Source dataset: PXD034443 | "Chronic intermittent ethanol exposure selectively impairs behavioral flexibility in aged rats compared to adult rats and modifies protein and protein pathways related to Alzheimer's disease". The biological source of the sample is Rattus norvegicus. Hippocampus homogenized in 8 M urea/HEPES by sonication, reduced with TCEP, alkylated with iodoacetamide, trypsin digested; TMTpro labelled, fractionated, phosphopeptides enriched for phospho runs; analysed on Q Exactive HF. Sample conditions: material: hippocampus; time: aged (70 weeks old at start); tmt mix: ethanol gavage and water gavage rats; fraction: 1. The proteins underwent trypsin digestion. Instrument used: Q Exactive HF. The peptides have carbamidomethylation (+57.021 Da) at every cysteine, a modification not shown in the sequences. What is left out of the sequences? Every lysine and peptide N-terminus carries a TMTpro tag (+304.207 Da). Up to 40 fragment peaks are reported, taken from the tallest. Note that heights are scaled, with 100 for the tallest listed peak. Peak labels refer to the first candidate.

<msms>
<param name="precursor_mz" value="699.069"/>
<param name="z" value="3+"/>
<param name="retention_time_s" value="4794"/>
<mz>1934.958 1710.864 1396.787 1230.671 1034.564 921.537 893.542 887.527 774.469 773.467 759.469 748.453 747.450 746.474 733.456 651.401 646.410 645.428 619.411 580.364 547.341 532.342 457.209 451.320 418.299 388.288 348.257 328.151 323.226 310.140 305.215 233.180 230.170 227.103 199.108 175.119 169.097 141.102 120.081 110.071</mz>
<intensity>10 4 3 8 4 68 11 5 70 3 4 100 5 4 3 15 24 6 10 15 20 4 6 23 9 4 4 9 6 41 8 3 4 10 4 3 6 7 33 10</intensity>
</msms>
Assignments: 451.320 = y(1) | 580.364 = y(2) | 651.401 = y(3) | 748.453 = y(4) | 418.299 = b(1) | 547.341 = b(2) | 646.410 = b(3) | 774.469 = b(4) | 921.537 = b(5) | 1230.671 = b(8)-H2O | 746.474 = a(4) | 893.542 = a(5) | 141.102 = int(PA-CO) | 169.097 = int(PA) | 199.108 = int(PE-CO) | 227.103 = int(PE) | 310.140 = int(PET-H2O) | 328.151 = int(PET) | 120.081 = immonium F | 305.215 = intact tag
Suggested sequence: IEVQFPETVPAEK
Chance of being right: 0.99
Close rivals: -
Modified residues: only the fixed ones
Elemental formula: C84[13C]14H157N17[15N]4O28
Monoisotopic mass: 2094.1858 Da
Matched intensity: 83%
Protein: Contactin-4 (Cntn4, Q62845)
Location: 227-239
Protein's organism: Rattus norvegicus
Measured neutral mass: 2094.185 Da